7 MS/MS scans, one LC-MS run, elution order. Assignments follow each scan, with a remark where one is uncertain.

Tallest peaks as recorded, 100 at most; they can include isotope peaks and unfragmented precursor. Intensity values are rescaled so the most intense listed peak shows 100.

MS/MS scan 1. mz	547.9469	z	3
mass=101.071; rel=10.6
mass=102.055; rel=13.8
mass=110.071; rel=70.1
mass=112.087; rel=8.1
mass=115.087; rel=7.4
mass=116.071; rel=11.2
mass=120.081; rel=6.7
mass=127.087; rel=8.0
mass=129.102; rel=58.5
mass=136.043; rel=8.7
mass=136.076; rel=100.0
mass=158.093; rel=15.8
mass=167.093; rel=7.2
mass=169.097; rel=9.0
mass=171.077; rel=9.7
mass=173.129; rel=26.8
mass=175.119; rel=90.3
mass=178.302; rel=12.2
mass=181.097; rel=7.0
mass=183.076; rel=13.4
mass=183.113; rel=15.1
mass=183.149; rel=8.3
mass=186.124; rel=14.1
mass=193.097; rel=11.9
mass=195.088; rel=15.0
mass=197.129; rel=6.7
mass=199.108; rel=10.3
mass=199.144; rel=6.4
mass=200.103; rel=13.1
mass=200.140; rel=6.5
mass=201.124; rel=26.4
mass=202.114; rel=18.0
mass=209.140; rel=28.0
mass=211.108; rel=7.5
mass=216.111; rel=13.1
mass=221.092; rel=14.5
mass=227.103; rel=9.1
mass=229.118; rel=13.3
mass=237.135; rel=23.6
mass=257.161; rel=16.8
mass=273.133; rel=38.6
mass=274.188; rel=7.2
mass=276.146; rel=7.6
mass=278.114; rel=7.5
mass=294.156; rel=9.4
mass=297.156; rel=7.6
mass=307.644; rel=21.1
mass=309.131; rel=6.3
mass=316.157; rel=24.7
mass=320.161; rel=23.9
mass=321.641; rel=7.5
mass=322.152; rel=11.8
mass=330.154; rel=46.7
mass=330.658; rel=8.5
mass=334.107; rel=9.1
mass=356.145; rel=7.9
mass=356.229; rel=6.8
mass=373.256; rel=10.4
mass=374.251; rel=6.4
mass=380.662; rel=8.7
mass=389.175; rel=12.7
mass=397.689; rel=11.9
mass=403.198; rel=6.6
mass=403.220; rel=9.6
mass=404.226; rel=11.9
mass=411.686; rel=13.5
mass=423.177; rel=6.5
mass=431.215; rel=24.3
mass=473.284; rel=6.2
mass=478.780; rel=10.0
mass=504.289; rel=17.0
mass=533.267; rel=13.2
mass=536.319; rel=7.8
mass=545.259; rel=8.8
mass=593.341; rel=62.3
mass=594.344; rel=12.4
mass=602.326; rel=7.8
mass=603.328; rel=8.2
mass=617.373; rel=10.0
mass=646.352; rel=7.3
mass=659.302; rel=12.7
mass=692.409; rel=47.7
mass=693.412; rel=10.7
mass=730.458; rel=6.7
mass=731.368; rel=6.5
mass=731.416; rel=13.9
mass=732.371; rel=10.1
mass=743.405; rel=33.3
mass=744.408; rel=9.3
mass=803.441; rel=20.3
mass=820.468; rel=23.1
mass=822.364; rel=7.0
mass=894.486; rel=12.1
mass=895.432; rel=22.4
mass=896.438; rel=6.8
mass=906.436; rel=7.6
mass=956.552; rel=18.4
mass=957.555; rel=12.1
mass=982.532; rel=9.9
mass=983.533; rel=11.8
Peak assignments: 101.071 [immonium Q], 110.071 [immonium H], 112.087 [immonium R-NH3], 136.076 [immonium Y], 158.093 [y1-NH3], 167.093 [int GH-CO], 175.119 [y1], 193.097 [int GY-CO], 195.088 [int GH], 199.144 [int VV], 209.140 [a2], 216.111 [b4^2], 221.092 [int GY], 237.135 [b2], 257.161 [y2-NH3], 273.133 [b5^2], 274.188 [y2], 276.146 [b3-H2O], 278.114 [int NY], 294.156 [b3], 309.131 [int GHN], 320.161 [int VGY], 321.641 [b6-NH3^2], 330.154 [b6^2], 330.658 [b6^2 13C], 356.229 [y3-NH3], 373.256 [y3], 403.220 [a4], 411.686 [b7^2], 423.177 [int GHNN], 431.215 [b4], 536.319 [y4], 545.259 [b5], 593.341 [y5], 594.344 [y5 13C], 659.302 [b6], 692.409 [y6], 693.412 [y6 13C], 803.441 [y7-NH3], 820.468 [y7], 822.364 [b7], 983.533 [y8]
Top hit: HVGHNNYQVGYVVR
Confidence in the match: near certain, 99%
Modified residues: none | Stretches of unproven order: H1-V2

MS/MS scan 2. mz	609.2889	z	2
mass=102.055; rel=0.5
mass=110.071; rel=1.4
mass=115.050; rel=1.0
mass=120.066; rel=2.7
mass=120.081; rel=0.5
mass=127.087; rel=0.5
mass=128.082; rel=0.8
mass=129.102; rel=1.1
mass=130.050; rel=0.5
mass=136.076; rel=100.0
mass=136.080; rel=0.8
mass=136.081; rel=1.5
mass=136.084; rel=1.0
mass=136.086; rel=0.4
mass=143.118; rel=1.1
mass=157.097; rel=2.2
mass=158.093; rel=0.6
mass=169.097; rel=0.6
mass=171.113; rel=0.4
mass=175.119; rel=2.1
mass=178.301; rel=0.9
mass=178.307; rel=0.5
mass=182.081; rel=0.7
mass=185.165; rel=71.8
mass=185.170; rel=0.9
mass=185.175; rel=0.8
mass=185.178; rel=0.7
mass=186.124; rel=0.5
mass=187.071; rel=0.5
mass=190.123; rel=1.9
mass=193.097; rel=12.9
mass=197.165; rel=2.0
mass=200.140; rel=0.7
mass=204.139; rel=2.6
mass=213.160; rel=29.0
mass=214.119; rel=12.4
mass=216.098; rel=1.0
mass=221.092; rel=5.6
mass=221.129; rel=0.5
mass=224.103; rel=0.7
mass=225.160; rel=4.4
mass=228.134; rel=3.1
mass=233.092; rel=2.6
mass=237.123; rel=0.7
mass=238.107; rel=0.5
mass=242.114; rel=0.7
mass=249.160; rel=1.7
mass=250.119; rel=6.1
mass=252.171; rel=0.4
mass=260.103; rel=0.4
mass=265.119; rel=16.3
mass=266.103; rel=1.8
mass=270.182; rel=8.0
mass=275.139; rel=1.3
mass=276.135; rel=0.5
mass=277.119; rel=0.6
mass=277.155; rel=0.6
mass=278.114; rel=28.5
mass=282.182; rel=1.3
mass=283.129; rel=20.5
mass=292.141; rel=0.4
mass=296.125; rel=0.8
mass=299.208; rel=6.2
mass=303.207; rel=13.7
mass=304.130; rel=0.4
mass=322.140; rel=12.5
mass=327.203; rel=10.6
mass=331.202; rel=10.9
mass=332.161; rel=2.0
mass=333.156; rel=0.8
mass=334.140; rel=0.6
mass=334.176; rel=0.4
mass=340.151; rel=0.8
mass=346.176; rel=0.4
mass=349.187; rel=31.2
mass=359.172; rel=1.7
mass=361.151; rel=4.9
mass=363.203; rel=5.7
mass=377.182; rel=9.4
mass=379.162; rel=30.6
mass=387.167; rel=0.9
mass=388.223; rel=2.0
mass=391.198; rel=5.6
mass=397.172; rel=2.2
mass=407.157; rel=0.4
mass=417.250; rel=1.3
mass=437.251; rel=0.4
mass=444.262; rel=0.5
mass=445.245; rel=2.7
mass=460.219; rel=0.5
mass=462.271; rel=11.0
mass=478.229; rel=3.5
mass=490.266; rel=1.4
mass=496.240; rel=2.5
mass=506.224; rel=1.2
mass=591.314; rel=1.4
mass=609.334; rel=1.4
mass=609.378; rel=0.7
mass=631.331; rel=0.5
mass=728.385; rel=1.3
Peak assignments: 110.071 [immonium H], 136.076 [immonium Y], 158.093 [y1-NH3], 175.119 [y1], 224.103 [int SPG-H2O], 242.114 [int SPG], 292.141 [int PGH], 304.130 [int AYS-H2O], 322.140 [int AYS], 379.162 [int GAYS], 437.251 [y3], 631.331 [y5], 728.385 [y6]
Top hit: [Gln->pyro-Glu]-QGAYSPGHVYR
Confidence in the match: toss-up, 60%

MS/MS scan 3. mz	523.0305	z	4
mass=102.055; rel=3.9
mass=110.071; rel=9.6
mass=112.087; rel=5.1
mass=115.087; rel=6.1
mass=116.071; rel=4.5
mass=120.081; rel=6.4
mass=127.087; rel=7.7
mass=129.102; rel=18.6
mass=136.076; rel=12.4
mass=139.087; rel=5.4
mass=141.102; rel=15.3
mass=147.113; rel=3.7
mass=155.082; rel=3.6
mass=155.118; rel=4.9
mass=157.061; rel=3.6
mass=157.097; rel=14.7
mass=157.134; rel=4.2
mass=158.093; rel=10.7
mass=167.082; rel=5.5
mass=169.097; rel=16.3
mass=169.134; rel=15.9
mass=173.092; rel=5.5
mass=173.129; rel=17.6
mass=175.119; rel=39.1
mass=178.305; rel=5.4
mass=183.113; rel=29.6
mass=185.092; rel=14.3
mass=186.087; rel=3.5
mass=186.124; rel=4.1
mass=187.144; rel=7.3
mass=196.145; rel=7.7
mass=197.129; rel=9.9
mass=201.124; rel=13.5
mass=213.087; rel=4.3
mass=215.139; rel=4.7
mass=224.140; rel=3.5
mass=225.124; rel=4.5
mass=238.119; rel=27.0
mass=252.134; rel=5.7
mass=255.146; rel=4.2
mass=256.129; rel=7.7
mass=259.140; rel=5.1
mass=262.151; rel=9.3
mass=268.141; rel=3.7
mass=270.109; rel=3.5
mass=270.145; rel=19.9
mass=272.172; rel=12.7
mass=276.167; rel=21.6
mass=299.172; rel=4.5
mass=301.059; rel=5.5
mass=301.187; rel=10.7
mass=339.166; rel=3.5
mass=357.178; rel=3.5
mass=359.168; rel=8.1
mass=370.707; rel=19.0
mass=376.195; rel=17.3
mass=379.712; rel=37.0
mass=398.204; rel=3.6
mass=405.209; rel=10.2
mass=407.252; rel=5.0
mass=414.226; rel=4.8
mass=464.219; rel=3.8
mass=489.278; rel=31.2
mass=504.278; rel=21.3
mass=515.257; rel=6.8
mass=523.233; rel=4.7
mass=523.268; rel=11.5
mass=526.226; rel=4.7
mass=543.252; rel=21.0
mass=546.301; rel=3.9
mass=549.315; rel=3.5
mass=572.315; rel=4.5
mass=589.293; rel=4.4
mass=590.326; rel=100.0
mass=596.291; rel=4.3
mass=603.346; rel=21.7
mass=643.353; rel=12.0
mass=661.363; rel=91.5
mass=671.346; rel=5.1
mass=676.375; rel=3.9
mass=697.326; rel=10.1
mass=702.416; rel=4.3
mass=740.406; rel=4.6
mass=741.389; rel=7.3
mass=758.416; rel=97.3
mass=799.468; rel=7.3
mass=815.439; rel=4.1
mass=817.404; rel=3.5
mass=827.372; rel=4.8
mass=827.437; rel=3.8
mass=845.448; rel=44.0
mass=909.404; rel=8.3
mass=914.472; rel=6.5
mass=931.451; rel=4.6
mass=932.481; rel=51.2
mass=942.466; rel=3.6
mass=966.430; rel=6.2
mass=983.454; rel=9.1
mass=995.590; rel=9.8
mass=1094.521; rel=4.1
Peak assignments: 102.055 [immonium E], 112.087 [immonium R-NH3], 158.093 [y1-NH3], 175.119 [y1], 259.140 [y2-NH3], 268.141 [b2-NH3], 276.167 [y2], 405.209 [y3], 504.278 [y4], 515.257 [a4], 526.226 [b4-NH3], 543.252 [b4], 596.291 [b11^2], 603.346 [y5], 697.326 [b6], 702.416 [y6], 799.468 [y7], 909.404 [b8], 966.430 [b9], 995.590 [y9], 1094.521 [b10]
Top hit: QREEPGPDGKPVPVVVETR
Confidence in the match: near certain, 99%
Modified residues: none | Stretches of unproven order: Q1-E4, P5-G6, P7-D8
Probably mixed in: LSSPATLNSR/2 at m/z 523.29, with 201.124 [b2], 262.151 [y2], 376.195 [y3], 489.278 [y4], 590.326 [y5], 661.363 [y6], 758.416 [y7], 845.448 [y8], 932.481 [y9]

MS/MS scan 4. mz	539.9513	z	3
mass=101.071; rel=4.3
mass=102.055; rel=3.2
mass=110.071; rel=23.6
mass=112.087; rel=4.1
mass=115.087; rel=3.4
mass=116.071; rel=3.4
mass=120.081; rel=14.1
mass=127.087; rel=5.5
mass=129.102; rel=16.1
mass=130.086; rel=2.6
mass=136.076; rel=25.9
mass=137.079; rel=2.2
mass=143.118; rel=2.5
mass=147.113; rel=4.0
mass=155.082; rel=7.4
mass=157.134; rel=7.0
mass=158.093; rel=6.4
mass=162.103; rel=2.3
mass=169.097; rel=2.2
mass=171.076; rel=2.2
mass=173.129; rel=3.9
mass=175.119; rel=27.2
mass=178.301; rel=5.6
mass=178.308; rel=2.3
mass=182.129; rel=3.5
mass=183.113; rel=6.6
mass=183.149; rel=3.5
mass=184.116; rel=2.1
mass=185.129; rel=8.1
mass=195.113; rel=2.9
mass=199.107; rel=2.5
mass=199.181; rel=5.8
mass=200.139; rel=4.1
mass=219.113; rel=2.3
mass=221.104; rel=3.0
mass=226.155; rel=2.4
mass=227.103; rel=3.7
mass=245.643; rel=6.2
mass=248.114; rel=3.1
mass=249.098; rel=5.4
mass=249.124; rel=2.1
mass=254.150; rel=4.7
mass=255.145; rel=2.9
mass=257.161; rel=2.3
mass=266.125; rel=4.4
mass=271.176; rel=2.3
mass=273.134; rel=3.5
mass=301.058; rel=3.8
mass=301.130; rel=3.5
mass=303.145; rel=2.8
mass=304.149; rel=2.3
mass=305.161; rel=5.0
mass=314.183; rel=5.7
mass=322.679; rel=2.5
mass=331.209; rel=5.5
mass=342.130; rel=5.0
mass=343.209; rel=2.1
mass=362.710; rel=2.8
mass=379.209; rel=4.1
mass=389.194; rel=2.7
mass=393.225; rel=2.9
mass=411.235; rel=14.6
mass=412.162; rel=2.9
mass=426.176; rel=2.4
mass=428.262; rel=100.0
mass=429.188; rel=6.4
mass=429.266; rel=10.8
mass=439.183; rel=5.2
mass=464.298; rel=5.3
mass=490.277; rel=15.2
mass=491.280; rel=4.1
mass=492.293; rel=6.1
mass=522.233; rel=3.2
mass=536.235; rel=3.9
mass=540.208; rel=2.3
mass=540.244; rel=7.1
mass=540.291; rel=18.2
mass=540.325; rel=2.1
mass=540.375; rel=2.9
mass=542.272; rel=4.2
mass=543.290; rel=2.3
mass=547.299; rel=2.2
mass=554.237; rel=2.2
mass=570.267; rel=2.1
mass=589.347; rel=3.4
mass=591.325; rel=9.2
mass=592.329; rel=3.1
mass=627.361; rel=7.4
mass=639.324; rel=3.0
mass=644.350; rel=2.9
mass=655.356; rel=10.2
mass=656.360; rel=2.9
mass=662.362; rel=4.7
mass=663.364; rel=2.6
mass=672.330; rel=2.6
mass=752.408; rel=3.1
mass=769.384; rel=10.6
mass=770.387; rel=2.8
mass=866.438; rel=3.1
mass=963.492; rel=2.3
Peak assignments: 101.071 [immonium Q], 102.055 [immonium E], 110.071 [immonium H], 112.087 [immonium R-NH3], 127.087 [int PG-CO], 136.076 [immonium Y], 137.079 [immonium Y 13C], 155.082 [int PG], 158.093 [y1-NH3], 175.119 [y1], 195.113 [int PP], 199.107 [int PE-CO], 199.181 [a2], 227.103 [int PE], 254.150 [int PGV], 257.161 [y2-NH3], 266.125 [int QH], 273.134 [int HY-CO], 301.130 [int HY], 314.183 [y3-NH3], 331.209 [y3], 342.130 [int PED], 379.209 [int LQH], 411.235 [y4-NH3], 428.262 [y4], 429.188 [int QHY], 429.266 [y4 13C], 439.183 [int PPED], 464.298 [a4], 492.293 [b4], 536.235 [int PPPED], 542.272 [int LQHY], 543.290 [y5], 627.361 [a5], 655.356 [b5], 656.360 [b5 13C], 672.330 [y6], 752.408 [b6], 769.384 [y7], 770.387 [y7 13C], 866.438 [y8], 963.492 [y9]
Top hit: LLQHYPPPEDPGVR
Confidence in the match: near certain, 99%
Modified residues: none | Stretches of unproven order: L1-H4, G12-V13

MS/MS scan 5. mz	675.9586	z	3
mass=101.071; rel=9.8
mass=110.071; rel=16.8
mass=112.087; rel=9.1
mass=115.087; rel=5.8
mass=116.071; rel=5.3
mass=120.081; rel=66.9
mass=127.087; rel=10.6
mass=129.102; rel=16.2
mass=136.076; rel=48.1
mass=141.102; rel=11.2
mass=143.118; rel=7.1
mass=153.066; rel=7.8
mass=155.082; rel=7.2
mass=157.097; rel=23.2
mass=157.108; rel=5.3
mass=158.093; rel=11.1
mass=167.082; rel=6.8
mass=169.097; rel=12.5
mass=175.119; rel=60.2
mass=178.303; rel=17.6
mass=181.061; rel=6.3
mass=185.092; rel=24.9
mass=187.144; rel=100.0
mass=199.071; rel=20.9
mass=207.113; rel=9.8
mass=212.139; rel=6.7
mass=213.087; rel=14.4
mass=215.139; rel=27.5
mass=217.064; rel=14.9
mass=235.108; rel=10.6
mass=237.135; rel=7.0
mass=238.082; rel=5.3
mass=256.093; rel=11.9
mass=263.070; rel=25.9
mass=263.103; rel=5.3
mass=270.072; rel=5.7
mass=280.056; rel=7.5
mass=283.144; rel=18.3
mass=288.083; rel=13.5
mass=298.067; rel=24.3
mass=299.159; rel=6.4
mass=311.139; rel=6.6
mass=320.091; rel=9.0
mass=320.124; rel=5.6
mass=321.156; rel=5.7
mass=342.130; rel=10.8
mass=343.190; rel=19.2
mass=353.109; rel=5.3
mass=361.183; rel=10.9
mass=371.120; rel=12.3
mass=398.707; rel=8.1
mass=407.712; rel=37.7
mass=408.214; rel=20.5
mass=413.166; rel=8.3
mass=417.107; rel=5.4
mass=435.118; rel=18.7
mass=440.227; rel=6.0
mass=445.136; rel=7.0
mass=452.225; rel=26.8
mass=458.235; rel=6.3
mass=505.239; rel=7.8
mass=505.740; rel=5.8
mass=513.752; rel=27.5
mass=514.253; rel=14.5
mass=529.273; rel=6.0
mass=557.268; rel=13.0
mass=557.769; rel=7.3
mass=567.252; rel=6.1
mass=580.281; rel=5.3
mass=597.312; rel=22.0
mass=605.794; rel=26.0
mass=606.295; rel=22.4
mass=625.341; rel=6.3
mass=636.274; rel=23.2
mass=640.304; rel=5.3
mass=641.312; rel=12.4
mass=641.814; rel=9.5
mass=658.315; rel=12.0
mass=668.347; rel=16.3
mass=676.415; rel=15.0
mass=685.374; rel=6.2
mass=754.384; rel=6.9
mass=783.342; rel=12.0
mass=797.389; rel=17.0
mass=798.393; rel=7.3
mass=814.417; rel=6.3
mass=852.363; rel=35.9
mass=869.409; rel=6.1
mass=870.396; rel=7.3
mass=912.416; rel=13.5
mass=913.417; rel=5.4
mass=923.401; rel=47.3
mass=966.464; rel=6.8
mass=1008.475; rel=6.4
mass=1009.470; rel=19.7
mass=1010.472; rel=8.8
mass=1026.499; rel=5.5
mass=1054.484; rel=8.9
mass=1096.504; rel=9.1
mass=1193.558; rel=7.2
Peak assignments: 112.087 [immonium R-NH3], 120.081 [immonium F], 136.076 [immonium Y], 157.108 [y1-H2O], 158.093 [y1-NH3], 175.119 [y1], 199.071 [b2-CH4SO], 256.093 [b3-CH4SO], 263.070 [b2], 288.083 [int DGD], 299.159 [y5-NH3^2], 320.091 [b3], 320.124 [int GDF], 342.130 [int PDE], 343.190 [y6^2], 361.183 [y3], 371.120 [b4-CH4SO], 398.707 [y7-H2O^2], 407.712 [y7^2], 408.214 [y7^2 13C], 413.166 [int PDEA], 417.107 [b4-H2O], 435.118 [b4], 440.227 [int PRGE], 505.239 [y9-NH3^2], 505.740 [y9-NH3^2 13C], 513.752 [y9^2], 514.253 [y9^2 13C], 557.268 [y10^2], 557.769 [y10^2 13C], 597.312 [y5-NH3], 605.794 [y11^2], 606.295 [y11^2 13C], 641.312 [y12^2], 641.814 [y12^2 13C], 668.347 [y6-NH3], 685.374 [y6], 797.389 [y7-NH3], 798.393 [y7-NH3 13C], 814.417 [y7], 912.416 [y8-NH3], 913.417 [y8-NH3 13C], 1009.470 [y9-NH3], 1010.472 [y9-NH3 13C], 1026.499 [y9], 1096.504 [y10-NH3], 1193.558 [y11-NH3]
Top hit: M[Oxidation]DGDFYAPSPDEAPRGER
Confidence in the match: near certain, 99%
Modified residues: oxidation on M1 | Stretches of unproven order: M1-D2, F5-Y6, P10-D11, A13-R15, G16-E17

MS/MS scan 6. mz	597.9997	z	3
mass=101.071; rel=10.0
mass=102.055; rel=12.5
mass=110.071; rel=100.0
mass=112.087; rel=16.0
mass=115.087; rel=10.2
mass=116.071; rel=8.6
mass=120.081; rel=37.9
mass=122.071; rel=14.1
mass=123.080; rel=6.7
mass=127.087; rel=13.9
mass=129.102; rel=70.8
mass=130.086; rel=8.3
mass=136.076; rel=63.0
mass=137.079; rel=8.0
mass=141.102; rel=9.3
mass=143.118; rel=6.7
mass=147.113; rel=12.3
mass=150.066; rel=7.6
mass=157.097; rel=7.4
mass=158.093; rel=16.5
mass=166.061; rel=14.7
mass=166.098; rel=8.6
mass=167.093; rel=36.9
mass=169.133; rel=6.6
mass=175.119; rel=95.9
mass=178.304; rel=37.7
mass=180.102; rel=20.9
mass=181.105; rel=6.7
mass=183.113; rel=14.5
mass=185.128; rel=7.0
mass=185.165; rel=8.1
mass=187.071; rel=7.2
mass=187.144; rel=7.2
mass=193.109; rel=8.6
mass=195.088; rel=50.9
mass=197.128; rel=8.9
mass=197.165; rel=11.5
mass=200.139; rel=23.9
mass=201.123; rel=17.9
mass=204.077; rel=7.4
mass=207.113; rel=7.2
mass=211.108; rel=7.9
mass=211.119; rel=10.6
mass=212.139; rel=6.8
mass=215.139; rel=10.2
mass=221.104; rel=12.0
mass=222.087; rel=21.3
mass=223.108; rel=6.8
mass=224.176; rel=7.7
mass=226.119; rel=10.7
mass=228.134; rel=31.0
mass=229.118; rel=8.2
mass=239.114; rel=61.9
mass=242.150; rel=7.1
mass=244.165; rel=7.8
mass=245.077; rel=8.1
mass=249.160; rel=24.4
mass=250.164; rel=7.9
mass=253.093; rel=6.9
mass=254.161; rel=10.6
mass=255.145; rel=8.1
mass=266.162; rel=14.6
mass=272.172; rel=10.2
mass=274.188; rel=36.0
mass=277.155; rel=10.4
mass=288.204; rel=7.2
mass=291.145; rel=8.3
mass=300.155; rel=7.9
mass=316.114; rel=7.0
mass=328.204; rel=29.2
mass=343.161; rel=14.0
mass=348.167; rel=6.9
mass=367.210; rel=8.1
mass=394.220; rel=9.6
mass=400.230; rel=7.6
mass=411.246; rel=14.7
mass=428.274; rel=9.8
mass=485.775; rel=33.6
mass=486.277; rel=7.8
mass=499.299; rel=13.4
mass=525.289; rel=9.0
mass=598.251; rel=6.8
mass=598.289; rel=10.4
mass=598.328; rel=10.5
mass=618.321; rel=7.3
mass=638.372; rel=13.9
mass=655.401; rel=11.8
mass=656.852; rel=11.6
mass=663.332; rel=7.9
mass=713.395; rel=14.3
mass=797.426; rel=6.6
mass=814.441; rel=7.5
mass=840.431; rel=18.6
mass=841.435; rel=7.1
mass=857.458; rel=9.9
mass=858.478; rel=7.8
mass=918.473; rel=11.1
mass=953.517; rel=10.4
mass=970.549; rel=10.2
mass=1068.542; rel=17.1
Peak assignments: 110.071 [immonium H], 112.087 [immonium R-NH3], 158.093 [y1-NH3], 175.119 [y1], 211.119 [a2], 221.104 [b2-H2O], 239.114 [b2], 328.204 [y5^2], 343.161 [int NID], 367.210 [b3], 411.246 [y3-NH3], 428.274 [y3], 485.775 [y8^2], 486.277 [y8^2 13C], 525.289 [y4-NH3], 638.372 [y5-NH3], 655.401 [y5], 656.852 [y11^2], 713.395 [y12^2], 840.431 [y7-NH3], 841.435 [y7-NH3 13C], 857.458 [y7], 953.517 [y8-NH3], 970.549 [y8], 1068.542 [y9-NH3]
Top hit: THKINIDISDLNPRR
Confidence in the match: near certain, 99%
Modified residues: none | Stretches of unproven order: T1-H2, N5-D7, S9-D10, L11-N12, P13-R14

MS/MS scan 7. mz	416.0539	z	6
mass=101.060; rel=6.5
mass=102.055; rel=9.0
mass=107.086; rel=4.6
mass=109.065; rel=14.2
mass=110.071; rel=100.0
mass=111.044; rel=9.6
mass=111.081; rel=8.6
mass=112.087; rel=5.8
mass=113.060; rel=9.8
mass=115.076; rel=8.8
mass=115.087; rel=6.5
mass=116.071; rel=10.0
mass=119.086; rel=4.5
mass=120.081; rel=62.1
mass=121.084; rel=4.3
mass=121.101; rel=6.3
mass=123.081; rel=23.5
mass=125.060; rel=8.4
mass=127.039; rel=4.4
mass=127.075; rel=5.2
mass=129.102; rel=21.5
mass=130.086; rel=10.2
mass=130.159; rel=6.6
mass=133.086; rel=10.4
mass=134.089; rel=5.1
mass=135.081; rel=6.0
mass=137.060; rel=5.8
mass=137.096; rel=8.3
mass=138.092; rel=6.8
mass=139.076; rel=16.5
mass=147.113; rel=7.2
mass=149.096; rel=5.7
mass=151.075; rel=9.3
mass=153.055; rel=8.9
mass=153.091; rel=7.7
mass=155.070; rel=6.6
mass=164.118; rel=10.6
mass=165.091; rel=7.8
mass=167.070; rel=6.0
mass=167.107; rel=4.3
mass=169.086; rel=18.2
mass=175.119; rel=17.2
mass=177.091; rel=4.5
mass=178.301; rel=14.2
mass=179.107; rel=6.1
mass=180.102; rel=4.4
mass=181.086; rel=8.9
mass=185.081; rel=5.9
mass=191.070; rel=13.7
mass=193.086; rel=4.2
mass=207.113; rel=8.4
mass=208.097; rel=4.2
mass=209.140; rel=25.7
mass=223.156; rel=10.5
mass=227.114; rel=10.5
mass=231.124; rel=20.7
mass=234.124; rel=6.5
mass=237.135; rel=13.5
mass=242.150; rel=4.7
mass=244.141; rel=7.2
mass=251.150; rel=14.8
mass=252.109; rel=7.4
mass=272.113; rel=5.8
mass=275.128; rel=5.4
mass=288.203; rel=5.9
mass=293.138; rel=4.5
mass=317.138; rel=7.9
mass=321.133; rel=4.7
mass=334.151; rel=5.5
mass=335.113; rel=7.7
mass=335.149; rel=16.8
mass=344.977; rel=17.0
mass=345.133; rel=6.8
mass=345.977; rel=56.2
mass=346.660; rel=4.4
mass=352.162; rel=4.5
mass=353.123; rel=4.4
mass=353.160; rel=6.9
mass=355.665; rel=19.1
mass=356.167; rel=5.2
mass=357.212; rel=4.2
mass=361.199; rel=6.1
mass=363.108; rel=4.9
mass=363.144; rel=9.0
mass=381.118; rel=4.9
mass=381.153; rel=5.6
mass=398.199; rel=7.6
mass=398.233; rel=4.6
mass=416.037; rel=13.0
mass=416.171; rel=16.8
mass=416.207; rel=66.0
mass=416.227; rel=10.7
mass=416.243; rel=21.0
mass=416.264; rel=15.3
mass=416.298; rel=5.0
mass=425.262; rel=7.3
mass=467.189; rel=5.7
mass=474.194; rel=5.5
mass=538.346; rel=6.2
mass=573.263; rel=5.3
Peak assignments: 102.055 [immonium E], 110.071 [immonium H], 112.087 [immonium R-NH3], 120.081 [immonium F], 121.084 [immonium F 13C], 129.102 [y1-H2O], 130.086 [y1-NH3], 147.113 [y1], 209.140 [a2], 237.135 [b2], 334.151 [b3-H2O], 346.660 [b6-H2O^2], 352.162 [b3], 355.665 [b6^2], 356.167 [b6^2 13C], 357.212 [y3-NH3], 467.189 [b4], 474.194 [int DDSR]
Top hit: HVDDSRIFEELHNFKHIQVK
Confidence in the match: very likely, 90%
Modified residues: none | Stretches of unproven order: H1-V2, S5-R6, I7-V19

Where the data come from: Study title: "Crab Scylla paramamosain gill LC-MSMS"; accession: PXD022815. Organism(s): Scylla paramamosain. Label-free proteomics of mud crab gills to study responses to low (5 ppt) and high (33 ppt) salinity compared with 25 ppt control, after 6 hours and 10 days of exposure. Three individuals per group were sampled. Proteolytic enzyme: trypsin. Acquired on Orbitrap Fusion Lumos with HCD.